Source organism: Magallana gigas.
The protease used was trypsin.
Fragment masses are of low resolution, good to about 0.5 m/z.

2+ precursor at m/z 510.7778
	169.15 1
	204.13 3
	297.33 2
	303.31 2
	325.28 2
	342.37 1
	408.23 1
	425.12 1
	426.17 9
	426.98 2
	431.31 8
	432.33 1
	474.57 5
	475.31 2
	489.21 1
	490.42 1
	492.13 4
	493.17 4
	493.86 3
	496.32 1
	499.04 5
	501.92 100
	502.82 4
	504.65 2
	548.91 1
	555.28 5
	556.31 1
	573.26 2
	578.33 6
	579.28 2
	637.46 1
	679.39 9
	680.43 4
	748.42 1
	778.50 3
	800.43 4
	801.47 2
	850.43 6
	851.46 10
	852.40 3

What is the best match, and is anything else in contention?
QNVTFQVGK
How sure: 99%

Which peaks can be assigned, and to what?
204.13 y2; 303.31 y3; 431.31 y4; 578.33 y5; 679.39 y6; 778.50 y7; 426.17 b4-NH3; 800.43 b7-NH3; 501.92 parent-H2O^2; 426.98 b4-NH3 iso1; 432.33 y4 iso1; 579.28 y5 iso1; 680.43 y6 iso1; 801.47 b7-NH3 iso1

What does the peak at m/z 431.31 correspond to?
It is y4 at m/z 431.31: the last 4 residues (QVGK), charge 1+.

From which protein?
ABC-type glutathione-S-conjugate transporter (A0A8W8KS48), residues 281 to 289 (shared; other genes: 1).